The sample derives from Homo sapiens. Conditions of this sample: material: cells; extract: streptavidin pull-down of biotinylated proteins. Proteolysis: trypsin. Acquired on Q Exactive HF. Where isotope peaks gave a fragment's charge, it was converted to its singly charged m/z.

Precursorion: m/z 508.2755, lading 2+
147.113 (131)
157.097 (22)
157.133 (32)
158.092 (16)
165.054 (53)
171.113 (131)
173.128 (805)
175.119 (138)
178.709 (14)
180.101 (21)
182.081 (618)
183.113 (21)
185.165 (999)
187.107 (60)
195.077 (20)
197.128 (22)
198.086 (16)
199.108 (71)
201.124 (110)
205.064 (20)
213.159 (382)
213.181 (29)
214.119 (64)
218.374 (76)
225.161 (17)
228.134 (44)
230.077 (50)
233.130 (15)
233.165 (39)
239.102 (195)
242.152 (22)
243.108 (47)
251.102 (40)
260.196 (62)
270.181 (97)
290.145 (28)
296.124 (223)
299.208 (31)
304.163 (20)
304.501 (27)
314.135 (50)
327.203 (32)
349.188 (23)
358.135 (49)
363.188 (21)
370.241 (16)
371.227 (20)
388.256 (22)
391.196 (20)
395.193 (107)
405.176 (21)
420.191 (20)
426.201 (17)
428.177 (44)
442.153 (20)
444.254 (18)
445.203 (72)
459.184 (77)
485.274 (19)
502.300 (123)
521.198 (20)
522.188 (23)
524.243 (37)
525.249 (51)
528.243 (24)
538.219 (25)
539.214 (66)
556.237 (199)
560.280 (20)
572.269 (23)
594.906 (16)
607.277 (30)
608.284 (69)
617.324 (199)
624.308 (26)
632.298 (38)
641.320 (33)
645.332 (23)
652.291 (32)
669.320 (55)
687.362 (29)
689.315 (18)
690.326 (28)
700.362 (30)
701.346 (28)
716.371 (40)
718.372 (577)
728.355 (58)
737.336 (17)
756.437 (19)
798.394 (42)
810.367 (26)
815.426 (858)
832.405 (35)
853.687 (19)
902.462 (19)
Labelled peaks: 147.113 y1, 260.196 y2, 388.256 y3, 502.300 y4, 617.324 y5, 718.372 y6, 815.426 y7, 201.124 b2, 371.227 y3-NH3, 485.274 y4-NH3, 700.362 y6-H2O, 701.346 y6-NH3, 798.394 y7-NH3, 183.113 b2-H2O, 173.128 a2, 270.181 a3, 296.124 internal PTD-H2O, 314.135 internal PTD, 358.135 internal DNQ, 428.177 internal PTDN, 459.184 internal TDNQ, 556.237 internal PTDNQ, 669.320 internal PTDNQI
Ranking:
1) SIPTDNQIK (confidence 99%)
Mods: none; Chemical formula: C43H74N12O16; Explained intensity: 45%; Cleavages seen: 7 of 8; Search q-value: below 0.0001; Source protein: NAD(P)H dehydrogenase [quinone] 1 (NQO1, P15559); Organism: Homo sapiens; Observed mass: 1014.536 Da